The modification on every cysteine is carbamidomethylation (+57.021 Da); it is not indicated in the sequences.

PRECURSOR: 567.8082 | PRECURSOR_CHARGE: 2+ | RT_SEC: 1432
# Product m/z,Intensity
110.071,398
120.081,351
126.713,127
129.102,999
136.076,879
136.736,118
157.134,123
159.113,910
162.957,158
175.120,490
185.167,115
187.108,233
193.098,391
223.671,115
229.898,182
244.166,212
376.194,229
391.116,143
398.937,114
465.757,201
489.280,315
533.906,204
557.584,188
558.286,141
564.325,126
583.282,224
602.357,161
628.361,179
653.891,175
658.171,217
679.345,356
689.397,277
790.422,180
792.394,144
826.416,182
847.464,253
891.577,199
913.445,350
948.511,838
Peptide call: SVTGTSLLSGGR
Certainty: confident, 99%
Other contenders: n/a
Monoisotopic mass: 1133.6041 Da
Error: -1.9 ppm
Organism: Homo sapiens
Neutral mass: 1133.602 Da
Order not shown by the fragments: S1-V2, G4-T5, S9-G11
Assignments: a2 at 159.113, y10 at 948.511, y1 at 175.120, y5 at 489.280, y7 at 689.397, y9 at 847.464, b2 at 187.108, y4 at 376.194, y10-H2O(2+) at 465.757, y6 at 602.357

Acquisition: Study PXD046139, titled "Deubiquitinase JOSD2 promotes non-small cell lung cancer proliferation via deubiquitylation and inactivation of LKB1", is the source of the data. The sample was taken from Homo sapiens. Experimental condition: material: cell lysate affinity pull-down. Proteins were cut into peptides with trypsin. Acquisition: HCD on Q Exactive Plus.